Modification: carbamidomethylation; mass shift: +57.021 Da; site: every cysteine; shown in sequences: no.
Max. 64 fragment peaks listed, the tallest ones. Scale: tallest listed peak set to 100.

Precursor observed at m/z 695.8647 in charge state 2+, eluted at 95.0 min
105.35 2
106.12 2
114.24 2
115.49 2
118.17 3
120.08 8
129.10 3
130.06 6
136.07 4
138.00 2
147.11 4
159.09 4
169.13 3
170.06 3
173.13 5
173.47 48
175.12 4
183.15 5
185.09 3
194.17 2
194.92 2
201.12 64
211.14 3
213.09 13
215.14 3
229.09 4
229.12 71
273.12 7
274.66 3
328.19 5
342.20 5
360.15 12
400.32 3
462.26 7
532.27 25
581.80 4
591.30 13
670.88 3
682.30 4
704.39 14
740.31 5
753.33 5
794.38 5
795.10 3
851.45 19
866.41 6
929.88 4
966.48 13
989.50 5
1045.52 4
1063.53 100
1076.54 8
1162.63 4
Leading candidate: DLVPDFLEVTSR
Conf.: 99%
Modified residues: none
Chemical formula: C62H99N15O21
Theoretical neutral mass: 1389.7140 Da
Precursor mass error: +0.6 ppm
Intensity explained: 68%
Bond coverage: 8 of 11
Neutral mass: 1389.715 Da
Annotated peaks: 120.08 imm(F); 175.12 y1; 185.09 int. PD-CO; 201.12 a2; 213.09 int. PD; 229.12 b2; 328.19 b3; 342.20 int. LEV; 360.15 int. PDF; 462.26 y4; 532.27 y9^2; 581.80 y10^2; 591.30 y5; 704.39 y6; 851.45 y7; 966.48 y8; 1045.52 y9-H2O; 1063.53 y9

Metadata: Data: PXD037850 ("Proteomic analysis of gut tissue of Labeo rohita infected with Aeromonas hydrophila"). Material from Labeo rohita was analysed. Sample details: material: intestine tissue; treatment: vehicle (PBS injection); time: 48 hours post infection. Digestion protease: trypsin. Peptides were fragmented with HCD and the spectra were recorded on Orbitrap Fusion.